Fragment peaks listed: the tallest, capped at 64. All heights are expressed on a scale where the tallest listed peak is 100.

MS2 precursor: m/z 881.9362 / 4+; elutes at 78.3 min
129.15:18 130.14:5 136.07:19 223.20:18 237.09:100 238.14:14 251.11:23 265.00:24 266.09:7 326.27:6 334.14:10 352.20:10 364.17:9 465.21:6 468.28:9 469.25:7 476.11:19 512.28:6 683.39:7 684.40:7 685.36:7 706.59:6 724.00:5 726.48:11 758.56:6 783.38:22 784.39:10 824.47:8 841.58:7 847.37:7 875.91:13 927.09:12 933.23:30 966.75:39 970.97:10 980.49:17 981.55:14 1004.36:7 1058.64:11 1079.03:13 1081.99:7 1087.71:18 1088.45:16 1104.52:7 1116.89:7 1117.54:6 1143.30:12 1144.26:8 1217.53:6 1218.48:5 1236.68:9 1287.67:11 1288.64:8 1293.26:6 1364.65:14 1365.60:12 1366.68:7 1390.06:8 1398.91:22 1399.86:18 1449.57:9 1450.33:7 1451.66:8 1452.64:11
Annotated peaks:
468.28 → y4
684.40 → y6
847.37 → y7
1104.52 → y9
1364.65 → y11
1451.66 → y12
726.48 → y12^2
1079.03 → y18^2
1143.30 → y19^2
824.47 → y20^3
1398.91 → y23^2
933.23 → y23^3
1449.57 → y24^2
966.75 → y24^3
1004.36 → y25^3
1058.64 → y26^3
1087.71 → y27^3
265.00 → b2
352.20 → b3
129.15 → y1-H2O
334.14 → b3-H2O
237.09 → a2
136.07 → immonium Y
1365.60 → y11 iso1
Proposed sequence: TYSYLTPDLWKETVFTKSPYQEYTDHLAK [99%]
Molecular formula: C165H238N36O50 | Mass error: -0.9 ppm | Protein: Small ribosomal subunit protein uS5 (rps2.S, A0A1L8EQX4) | Position in protein: 234-262 | Taxon: Xenopus laevis | Neutral mass: 3523.716 Da

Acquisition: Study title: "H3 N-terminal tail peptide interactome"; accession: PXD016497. The sample under study is from Xenopus laevis. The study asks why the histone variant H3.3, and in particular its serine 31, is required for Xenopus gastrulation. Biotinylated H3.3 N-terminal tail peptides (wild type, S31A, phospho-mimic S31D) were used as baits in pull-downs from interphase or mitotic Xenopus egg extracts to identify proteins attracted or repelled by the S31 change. Recorded for this sample: material: egg extract; extract: biotinylated H3.3 N-terminal tail peptide pull-down, streptavidin beads. Protein digestion was performed with trypsin. MS instrument: Orbitrap Fusion | fragmentation: HCD. Fragment m/z values are accurate only to about 0.5.